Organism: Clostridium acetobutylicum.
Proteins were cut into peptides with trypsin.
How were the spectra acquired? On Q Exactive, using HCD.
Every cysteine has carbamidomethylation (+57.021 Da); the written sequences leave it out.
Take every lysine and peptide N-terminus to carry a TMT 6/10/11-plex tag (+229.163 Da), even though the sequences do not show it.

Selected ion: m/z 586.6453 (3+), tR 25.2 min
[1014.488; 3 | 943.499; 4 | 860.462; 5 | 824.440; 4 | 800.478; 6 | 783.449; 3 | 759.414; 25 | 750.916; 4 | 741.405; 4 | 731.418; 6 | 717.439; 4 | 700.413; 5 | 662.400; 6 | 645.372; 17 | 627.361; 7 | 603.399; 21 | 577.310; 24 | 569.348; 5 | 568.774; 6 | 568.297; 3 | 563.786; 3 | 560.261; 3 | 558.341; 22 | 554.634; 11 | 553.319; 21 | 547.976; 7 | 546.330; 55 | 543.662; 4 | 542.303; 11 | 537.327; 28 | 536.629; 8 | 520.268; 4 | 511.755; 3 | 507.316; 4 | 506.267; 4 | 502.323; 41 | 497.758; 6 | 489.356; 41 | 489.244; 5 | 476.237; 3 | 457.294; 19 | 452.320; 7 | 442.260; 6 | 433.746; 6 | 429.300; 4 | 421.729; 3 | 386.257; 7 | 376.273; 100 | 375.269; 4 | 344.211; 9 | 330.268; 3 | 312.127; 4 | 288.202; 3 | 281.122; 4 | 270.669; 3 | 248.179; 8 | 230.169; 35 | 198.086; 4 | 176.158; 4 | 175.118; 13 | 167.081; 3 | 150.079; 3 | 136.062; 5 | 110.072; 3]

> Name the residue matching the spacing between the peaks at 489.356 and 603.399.
Subtraction gives 114.043, which matches the residue mass of asparagine (N) (114.043).

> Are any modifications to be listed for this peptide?
Yes. Reportable: phosphorylation on T7.

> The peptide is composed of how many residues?
A total of 11 residues.

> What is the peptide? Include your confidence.
#1 NITSNTT(ph)NNIK	95%

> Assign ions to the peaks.
y1 +K = 376.273, y2 +I = 489.356, y3 +N = 603.399, y4 +N = 717.439, b1 +N = 344.211, b2 +I = 457.294, b3 +T = 558.341, b4 +S = 645.372, b5 +N = 759.414, b6 +T = 860.462, y4-NH3 = 700.413, y5-H3PO4 = 800.478, b4-H2O = 627.361, b5-H2O = 741.405, b7-H3PO4 = 943.499, a2 = 429.300, a5 = 731.418, tag ion = 230.169

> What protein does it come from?
Predicted membrane protein, containing FHA domain (CA_C0406, Q97LZ4), residues 388 to 398.

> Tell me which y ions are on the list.
y1, y2, y3 and y4.